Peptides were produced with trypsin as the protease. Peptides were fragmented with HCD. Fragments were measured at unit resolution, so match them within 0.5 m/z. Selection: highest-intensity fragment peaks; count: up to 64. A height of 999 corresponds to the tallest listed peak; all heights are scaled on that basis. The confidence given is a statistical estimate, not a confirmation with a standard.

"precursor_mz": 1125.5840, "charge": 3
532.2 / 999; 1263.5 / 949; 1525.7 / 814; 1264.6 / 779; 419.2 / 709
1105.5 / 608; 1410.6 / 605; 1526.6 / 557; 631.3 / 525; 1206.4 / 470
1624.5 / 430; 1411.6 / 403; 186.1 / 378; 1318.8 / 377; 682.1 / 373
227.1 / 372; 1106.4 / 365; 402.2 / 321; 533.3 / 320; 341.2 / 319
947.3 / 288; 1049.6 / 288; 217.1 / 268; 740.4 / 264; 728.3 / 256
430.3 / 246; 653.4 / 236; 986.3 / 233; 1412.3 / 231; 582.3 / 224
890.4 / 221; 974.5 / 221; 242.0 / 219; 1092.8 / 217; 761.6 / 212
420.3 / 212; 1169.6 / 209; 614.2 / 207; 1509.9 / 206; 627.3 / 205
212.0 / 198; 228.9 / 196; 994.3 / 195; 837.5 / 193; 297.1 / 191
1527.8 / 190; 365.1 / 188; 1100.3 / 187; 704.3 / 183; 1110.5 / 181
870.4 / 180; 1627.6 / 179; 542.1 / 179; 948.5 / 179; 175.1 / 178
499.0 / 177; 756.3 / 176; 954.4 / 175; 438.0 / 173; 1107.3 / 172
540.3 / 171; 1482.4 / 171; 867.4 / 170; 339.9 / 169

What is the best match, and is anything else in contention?
IKANLLSPFGKNPELQVDFGTGTGEGGDIPFR
Match probability: 99%
Lower-ranked matches: none found

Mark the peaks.
- y1, 175.1
- b2, 242.0
- y3-17, 402.2
- y3, 419.2
- y3 M+1, 420.3
- y4, 532.2
- y4 M+1, 533.3
- b5, 540.3
- b6, 653.4
- y6, 704.3
- b7, 740.4
- b8, 837.5
- b16-17(2+) or b16-18(2+), 867.4
- y8, 890.4
- y9, 947.3
- y9 M+1, 948.5
- b18-17(2+) or b18-18(2+), 974.5
- b29(3+), 986.3
- y11, 1105.5
- y11 M+1, 1106.4
- b11, 1169.6
- y12, 1206.4
- y13, 1263.5
- y13 M+1, 1264.6
- y14, 1410.6
- y14 M+1, 1411.6
- b14, 1509.9
- y15, 1525.7
- y15 M+1, 1526.6

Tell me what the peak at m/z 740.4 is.
Identity of m/z 740.4: b7 - the first 7 residues (IKANLLS), charge 1+.